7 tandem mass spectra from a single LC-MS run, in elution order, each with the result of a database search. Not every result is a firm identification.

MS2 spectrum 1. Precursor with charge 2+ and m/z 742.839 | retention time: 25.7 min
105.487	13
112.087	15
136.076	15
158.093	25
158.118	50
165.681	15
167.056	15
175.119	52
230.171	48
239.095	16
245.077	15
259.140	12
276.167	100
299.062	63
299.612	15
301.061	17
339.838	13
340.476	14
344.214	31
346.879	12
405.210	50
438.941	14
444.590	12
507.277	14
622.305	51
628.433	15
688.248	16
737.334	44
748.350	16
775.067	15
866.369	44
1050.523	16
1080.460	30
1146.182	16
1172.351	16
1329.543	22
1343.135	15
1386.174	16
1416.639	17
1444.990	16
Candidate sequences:
1. (+229.16)-NYDDEVDETR	99%
Formula: C58[13C]4H94N15[15N]O26
Calculated monoisotopic mass: 1483.6630 Da
Intensity explained: 56%
Bond coverage: 8 of 9
Species: Mus musculus
Measured neutral mass: 1483.663 Da
Peptide ends: one end was not made by the enzyme
Order taken from the database: V6-D7
Identified fragments:
y(1): 175.119
y(2): 276.167
y(3): 405.210
y(6): 748.350
b(1): 344.214
b(2): 507.277
b(3): 622.305
b(4): 737.334
b(5): 866.369
b(7): 1080.460
y(1)-NH3: 158.093
y(2)-NH3: 259.140
internal-DE: 245.077
Imm-R-NH3: 112.087
Imm-Y: 136.076
intact tag: 230.171

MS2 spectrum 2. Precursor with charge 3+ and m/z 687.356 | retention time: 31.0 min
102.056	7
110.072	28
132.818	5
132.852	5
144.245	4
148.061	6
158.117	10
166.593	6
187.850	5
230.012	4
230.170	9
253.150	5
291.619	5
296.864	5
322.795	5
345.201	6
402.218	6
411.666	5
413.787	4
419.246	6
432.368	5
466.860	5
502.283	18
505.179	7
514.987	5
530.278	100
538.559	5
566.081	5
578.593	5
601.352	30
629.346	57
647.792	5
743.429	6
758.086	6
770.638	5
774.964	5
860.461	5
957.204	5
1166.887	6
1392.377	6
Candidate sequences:
1. (+229.16)-RHTQNPSGSSHHSRSR	35%
2. something unlisted	65%
Measured neutral mass: 2059.046 Da
Identified fragments:
y(4)++: 253.150
Imm-H: 110.072
intact tag: 230.170

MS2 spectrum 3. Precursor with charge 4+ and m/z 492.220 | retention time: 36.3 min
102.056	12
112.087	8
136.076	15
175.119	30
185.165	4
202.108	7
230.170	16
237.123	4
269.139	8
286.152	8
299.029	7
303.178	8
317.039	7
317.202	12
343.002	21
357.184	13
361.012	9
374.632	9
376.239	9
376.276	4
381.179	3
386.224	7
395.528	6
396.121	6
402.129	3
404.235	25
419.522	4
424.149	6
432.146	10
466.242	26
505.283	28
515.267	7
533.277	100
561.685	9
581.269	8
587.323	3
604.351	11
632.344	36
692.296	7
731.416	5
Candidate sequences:
1. (+229.16)-SSEVVLSGDDEDYQR and a calcium ion in place of two protons (+37.947 Da), position not fixed by the fragments	90%
Species: Mus musculus
Measured neutral mass: 1964.851 Da
Identified fragments:
y(1): 175.119
y(2): 303.178
y(3): 466.242
y(4): 581.269
y(5)++: 374.632
y(6)++: 432.146
y(9)++: 561.685
b(1): 317.202
b(2): 404.235
b(3): 533.277
b(4): 632.344
b(5): 731.416
y(2)-NH3: 286.152
b(2)-H2O: 386.224
b(3)-H2O: 515.267
a(2): 376.239
a(3): 505.283
a(4): 604.351
Imm-E: 102.056
Imm-R-NH3: 112.087
Imm-Y: 136.076
intact tag: 230.170

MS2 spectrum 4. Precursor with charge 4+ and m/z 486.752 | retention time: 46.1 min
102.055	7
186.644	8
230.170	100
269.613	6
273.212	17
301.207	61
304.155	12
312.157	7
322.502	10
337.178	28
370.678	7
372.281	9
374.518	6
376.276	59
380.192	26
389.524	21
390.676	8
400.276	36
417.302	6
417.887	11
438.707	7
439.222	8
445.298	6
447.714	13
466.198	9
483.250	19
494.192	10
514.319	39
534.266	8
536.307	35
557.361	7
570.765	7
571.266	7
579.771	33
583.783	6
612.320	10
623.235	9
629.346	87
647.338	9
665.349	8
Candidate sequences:
1. (+229.16)-AVNDLGTVEIEC(+57.02)K(+229.16) with a calcium ion in place of two protons (+37.947 Da); the site is not settled	90%
Species: Mus musculus
Measured neutral mass: 1942.979 Da
Identified fragments:
y(1): 376.276
y(2): 536.307
y(3): 665.349
b(1): 301.207
b(2): 400.276
b(3): 514.319
b(4): 629.346
y(3)-H2O: 647.338
b(4)-NH3: 612.320
a(1): 273.212
a(2): 372.281
Imm-E: 102.055
intact tag: 230.170

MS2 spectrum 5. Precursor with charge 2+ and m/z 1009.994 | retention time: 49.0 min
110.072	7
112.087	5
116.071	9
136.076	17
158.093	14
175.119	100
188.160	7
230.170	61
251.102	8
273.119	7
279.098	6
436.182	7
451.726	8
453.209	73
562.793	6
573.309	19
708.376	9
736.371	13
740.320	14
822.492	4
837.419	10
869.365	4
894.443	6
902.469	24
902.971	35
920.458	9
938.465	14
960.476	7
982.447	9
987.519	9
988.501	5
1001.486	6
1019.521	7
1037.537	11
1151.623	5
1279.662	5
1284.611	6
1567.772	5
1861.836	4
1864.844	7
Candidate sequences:
1. (+229.16)-DK(+100.02)YTTVLETADYDR	90%
Formula: C85[13C]4H136N19[15N]O33
Calculated monoisotopic mass: 2017.9683 Da
Intensity explained: 74%
Bond coverage: 9 of 13
Species: Mus musculus
Measured neutral mass: 2017.973 Da
Order taken from the database: D1-K2, T9-D11, Y12-D13
Identified fragments:
y(1): 175.119
y(3): 453.209
y(6): 740.320
y(7): 869.365
y(8): 982.447
b(2): 573.309
b(3): 736.371
b(4): 837.419
b(5): 938.465
b(6): 1037.537
b(8): 1279.662
y(1)-NH3: 158.093
y(2)-NH3: 273.119
y(3)-NH3: 436.182
b(5)-H2O: 920.458
b(6)-H2O: 1019.521
a(3): 708.376
parent-NH3++: 1001.486
internal-DY-CO: 251.102
internal-DY: 279.098
Imm-R-NH3: 112.087
Imm-Y: 136.076
intact tag: 230.170

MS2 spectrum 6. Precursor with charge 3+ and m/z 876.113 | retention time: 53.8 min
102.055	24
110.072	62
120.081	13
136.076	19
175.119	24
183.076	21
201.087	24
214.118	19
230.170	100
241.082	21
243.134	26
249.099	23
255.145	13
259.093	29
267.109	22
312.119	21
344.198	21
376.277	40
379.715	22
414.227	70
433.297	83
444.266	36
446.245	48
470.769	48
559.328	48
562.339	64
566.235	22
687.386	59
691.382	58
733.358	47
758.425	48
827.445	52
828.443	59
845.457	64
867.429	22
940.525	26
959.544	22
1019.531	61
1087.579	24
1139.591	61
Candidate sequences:
1. (+229.16)-SELQASLEEAEAS(-18.01)LEHEEGK(+229.16)	50%
2. (+229.16)-SELQASLEEAEASLE(-18.01)HEEGK(+229.16)	30%
3. something unlisted	20%
Measured neutral mass: 2625.317 Da
Identified fragments, assuming the first:
y(1): 376.277
y(2): 433.297
y(3): 562.339
y(4): 691.382
y(5): 828.443
y(8): 1139.591
b(2): 446.245
b(3): 559.328
b(4): 687.386
b(5): 758.425
b(6): 845.457
b(8): 1087.579
b(6)-H2O: 827.445
b(7)-H2O: 940.525
internal-EA-H2O: 183.076
internal-EA: 201.087
internal-EE-H2O: 241.082
internal-EL: 243.134
internal-EH-H2O: 249.099
internal-EE: 259.093
internal-EH: 267.109
Imm-E: 102.055
Imm-H: 110.072
intact tag: 230.170

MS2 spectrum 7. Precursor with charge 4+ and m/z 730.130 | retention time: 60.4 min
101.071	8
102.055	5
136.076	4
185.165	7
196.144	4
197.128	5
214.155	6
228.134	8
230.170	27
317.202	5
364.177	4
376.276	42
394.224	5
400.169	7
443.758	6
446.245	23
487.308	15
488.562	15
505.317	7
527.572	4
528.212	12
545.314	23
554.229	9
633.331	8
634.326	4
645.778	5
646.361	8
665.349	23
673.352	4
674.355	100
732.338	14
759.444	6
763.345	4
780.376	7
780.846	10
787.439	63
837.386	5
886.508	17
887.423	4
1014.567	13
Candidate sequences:
1. (+229.16)-SEVELVQIVIDGVNYLVDC(+57.02)EK(+229.16) and a calcium ion in place of two protons (+37.947 Da), position not fixed by the fragments	90%
Species: Mus musculus
Measured neutral mass: 2916.491 Da
Identified fragments:
y(1): 376.276
y(2): 505.317
y(3): 665.349
y(4): 780.376
b(1): 317.202
b(2): 446.245
b(3): 545.314
b(4): 674.355
b(5): 787.439
b(6): 886.508
b(7): 1014.567
y(2)-H2O: 487.308
y(4)-NH3: 763.345
y(11)-H2O++: 780.846
y(12)-H2O++: 837.386
y(13)-NH3++: 887.423
a(4): 646.361
a(5): 759.444
internal-VQ: 228.134
Imm-Q: 101.071
Imm-E: 102.055
Imm-Y: 136.076
intact tag: 230.170

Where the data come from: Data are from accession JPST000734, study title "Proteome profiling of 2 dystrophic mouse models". Biological source: Mus musculus. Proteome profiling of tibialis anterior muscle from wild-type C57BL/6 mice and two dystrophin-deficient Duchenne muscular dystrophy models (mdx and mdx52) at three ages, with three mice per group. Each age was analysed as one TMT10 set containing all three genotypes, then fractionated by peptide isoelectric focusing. Conditions of this sample: strain: C57BL/6 background; material: tibialis anterior muscle; health: mixed: healthy and Duchenne muscular dystrophy models; multiplexed genotypes: wild type, mdx, mdx52 (3 mice each); fraction: IEF fraction 03. The proteins underwent trypsin digestion. Instrument = Q Exactive; fragmentation = HCD.